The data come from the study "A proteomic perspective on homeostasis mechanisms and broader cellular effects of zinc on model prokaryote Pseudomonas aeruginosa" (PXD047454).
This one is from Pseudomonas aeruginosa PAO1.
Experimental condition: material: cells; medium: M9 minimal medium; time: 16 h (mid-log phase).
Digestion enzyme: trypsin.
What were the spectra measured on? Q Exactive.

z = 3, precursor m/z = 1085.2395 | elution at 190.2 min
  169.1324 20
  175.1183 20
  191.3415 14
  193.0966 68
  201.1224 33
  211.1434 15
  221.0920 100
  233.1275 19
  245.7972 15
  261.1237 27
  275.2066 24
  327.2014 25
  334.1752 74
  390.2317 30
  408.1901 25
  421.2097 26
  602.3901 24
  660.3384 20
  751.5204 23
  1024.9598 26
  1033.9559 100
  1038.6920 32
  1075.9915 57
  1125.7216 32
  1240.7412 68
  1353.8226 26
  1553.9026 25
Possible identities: {"GYLSPYFVNKPDTM(ox)AAELDSPLLLLVDKK": "high, 90%"}
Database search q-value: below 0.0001
Protein's organism: Pseudomonas aeruginosa
Neutral mass: 3252.697 Da
Assignments: {"193.10": "a2", "201.12": "LS internal", "211.14": "PL internal", "221.09": "b2", "233.13": "PY-CO internal", "261.12": "PY internal", "275.21": "y2", "334.18": "b3", "390.23": "y3", "408.19": "PYF internal", "421.21": "b4", "602.39": "y5", "1038.69": "y9", "1125.72": "y10", "1240.74": "y11", "1353.82": "y12", "1553.90": "y14"}